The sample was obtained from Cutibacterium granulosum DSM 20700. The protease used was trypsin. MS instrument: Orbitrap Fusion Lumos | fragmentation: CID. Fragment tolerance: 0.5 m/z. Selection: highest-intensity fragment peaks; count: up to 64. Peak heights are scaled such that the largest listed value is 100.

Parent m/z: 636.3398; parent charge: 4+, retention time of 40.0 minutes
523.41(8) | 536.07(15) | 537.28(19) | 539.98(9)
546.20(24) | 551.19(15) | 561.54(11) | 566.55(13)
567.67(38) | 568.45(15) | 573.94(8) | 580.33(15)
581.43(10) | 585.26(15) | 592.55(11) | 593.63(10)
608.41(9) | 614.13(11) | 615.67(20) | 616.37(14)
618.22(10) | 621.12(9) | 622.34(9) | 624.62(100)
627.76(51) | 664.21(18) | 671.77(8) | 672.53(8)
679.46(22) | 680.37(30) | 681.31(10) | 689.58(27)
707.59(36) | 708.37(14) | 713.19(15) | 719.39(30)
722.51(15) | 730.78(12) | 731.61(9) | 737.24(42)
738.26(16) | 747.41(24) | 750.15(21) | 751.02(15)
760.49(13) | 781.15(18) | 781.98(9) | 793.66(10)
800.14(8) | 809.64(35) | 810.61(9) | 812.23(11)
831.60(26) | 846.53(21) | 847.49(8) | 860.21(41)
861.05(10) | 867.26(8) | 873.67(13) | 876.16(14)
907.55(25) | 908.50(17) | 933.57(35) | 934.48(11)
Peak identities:
mz,ion
523.41,b5
580.33,b6
679.46,b7
680.37,b14(2+)
719.39,b21(3+)
737.24,b15(2+)
747.41,y6
750.15,y14(2+)
846.53,y7
847.49,y7 iso1
876.16,y16(2+)
907.55,b9
908.50,b9 iso1
933.57,y8
934.48,y8 iso1
Proposed sequence: RGPLVGVIDHGSGNLHSVC[Carbamidomethyl]QALQK
Reliability: 99%
Modified residues: carbamidomethylation on C19
Elemental formula: C108H180N36O33S
Monoisotopic mass: 2541.3234 Da
Matched intensity: 27%
Bonds covered: 12 of 23
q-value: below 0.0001
Protein: Imidazole glycerol phosphate synthase subunit HisH (hisH, U1GIW0)
Position in protein: 28-51
Species: Cutibacterium granulosum